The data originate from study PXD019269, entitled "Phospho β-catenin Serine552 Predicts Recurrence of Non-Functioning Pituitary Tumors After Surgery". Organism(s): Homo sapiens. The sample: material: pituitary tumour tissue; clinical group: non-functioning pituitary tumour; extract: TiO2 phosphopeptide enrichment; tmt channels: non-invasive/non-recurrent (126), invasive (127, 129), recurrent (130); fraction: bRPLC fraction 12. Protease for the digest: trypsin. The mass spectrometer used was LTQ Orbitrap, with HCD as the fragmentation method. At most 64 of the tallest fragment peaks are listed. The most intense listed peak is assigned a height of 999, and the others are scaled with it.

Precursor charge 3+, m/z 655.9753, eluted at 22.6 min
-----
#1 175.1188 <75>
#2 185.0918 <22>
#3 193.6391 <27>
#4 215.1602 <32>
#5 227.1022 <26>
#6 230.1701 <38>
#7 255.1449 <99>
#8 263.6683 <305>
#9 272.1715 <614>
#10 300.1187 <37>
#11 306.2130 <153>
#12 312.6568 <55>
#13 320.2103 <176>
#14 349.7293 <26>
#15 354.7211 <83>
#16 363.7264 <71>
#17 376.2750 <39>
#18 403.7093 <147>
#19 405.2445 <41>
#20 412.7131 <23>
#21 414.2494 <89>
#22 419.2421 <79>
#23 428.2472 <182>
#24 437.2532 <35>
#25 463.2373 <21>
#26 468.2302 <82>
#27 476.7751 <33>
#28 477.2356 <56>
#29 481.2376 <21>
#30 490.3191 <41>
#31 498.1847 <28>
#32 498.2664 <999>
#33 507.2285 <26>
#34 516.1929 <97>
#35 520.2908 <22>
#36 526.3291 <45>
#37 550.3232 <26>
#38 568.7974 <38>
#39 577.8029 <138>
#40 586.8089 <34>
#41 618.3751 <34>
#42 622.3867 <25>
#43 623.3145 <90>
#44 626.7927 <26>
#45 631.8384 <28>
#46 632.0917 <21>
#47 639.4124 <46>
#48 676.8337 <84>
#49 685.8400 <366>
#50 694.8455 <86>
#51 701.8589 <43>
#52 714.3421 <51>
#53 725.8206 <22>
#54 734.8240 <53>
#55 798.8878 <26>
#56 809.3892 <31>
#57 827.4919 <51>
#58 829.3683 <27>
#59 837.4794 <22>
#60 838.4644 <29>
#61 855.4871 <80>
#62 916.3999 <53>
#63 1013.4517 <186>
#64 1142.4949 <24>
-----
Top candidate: [TMT6plex]-RAS[Phospho]ISEPSDTDPEPR
Confidence: 99%
Molecular formula: C75[13C]4H130N22[15N]O33P; Error: -0.1 ppm; Matched intensity: 79%; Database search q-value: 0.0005
Assigned peaks: y1+ at 175.12, PS internal at 185.09, b1++ at 193.64, EP internal at 227.10, whole tag at 230.17, y2-NH3+ at 255.14, b3-H3PO4++ at 263.67, y2+ at 272.17, PSD internal at 300.12, b3++ at 312.66, b4-H3PO4++ at 320.21, b5-H3PO4++ at 363.73, b5-H2O++ at 403.71, b5++ at 412.71, b6-H3PO4++ at 428.25, b6-H2O++ at 468.23, b7-H3PO4++ at 476.78, b6++ at 477.24, y4-NH3+ at 481.24, y4+ at 498.27, y9++ at 507.23, PSDTD internal at 516.19, b8-H3PO4++ at 520.29, b3-H3PO4+ at 526.33, b9-H3PO4++ at 577.80, parent-H3PO4+++ at 623.31, b9++ at 626.79, b4-H3PO4+ at 639.41, b11-H3PO4++ at 685.84, y6+ at 714.34, b11-H2O++ at 725.82, b11++ at 734.82, b13-H3PO4++ at 798.89, y7+ at 829.37, b6-H3PO4+ at 855.49, y8+ at 916.40, y9+ at 1013.45, y10+ at 1142.49